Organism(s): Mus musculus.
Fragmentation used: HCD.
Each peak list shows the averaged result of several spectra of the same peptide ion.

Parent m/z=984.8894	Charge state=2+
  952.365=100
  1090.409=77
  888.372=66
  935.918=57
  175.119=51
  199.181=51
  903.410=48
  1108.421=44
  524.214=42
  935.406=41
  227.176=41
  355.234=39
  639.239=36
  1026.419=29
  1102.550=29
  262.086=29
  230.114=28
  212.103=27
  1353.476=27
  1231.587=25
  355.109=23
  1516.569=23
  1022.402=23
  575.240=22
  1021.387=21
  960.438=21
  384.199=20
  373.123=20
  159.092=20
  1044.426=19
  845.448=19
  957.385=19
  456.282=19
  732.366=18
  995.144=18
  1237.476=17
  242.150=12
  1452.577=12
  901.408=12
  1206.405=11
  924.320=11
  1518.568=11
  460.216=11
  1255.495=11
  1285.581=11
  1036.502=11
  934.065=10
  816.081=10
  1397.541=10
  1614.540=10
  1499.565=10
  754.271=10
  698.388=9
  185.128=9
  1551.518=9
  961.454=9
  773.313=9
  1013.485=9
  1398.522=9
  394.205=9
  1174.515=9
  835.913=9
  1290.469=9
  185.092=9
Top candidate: LLQTC(cam)FSS(ph)PTDDSM(ox)DR
Match confidence: 98%
Modifications: carbamidomethylation on C5, phosphorylation on S8 and oxidation on M14
Molecular formula: C76H122N21O34PS2
Explained intensity: 44%
Backbone bonds with an ion: 10 of 15
Protein match: Hsp70-binding protein 1 (Hspbp1, Q99P31)
Taxon: Mus musculus
Order not fixed by the main ion series: S7-S8, P9-T10, S13-D15
Labelled peaks: y1 = 175.119 | y4 = 524.214 | y5 = 639.239 | y6 = 754.271 | y8 = 952.365 | y10 = 1206.405 | y11 = 1353.476 | y13 = 1614.540 | b2 = 227.176 | b3 = 355.234 | b4 = 456.282 | y4-CH4SO = 460.216 | y5-CH4SO = 575.240 | y8-CH4SO = 888.372 | y9-H3PO4 = 1021.387 | y10-H3PO4 = 1108.421 | y11-H3PO4 = 1255.495 | y13-H3PO4 = 1516.569 | a2 = 199.181 | y9-H3PO4 isotope = 1022.402